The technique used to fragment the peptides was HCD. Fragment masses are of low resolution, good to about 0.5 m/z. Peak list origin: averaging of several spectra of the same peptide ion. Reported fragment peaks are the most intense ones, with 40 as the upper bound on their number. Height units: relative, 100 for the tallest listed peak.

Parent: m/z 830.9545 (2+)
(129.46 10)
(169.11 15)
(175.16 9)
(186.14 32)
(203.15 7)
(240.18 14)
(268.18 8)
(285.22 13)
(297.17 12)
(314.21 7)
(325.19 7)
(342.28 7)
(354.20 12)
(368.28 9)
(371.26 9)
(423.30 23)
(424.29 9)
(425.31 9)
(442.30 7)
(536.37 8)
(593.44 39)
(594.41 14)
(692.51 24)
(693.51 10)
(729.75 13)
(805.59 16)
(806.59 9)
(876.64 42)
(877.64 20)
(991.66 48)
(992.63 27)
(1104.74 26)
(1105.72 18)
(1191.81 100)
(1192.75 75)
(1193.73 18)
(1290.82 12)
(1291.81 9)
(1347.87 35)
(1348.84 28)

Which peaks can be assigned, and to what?
y11 1191.81, y11 iso1 1192.75, y9 991.66, y8 876.64, y5 593.44, y13 1347.87, b2 186.14, y13 iso1 1348.84, y9 iso1 992.63, y10 1104.74, y6 692.51, y3 423.30, y8 iso1 877.64, y10 iso1 1105.72, y7 805.59, b2-NH3 169.11, y5 iso1 594.41, b4-NH3 354.20, b3-NH3 297.17, y12 1290.82, y6 iso1 693.51, b4 371.26, y1 175.16, y3 iso1 424.29, y7 iso1 806.59, y12 iso1 1291.81, y4 536.37, b3 314.21, a5 442.30

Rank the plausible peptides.
GQQGVSLDALVGIFTR
Conf.: 99%

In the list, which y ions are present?
y1, y3, y4, y5, y6, y7, y8, y9, y10, y11, y12 and y13.

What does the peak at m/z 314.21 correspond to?
m/z: 314.21 | Ion: b3 | Description: the first 3 residues (GQQ), charge 1+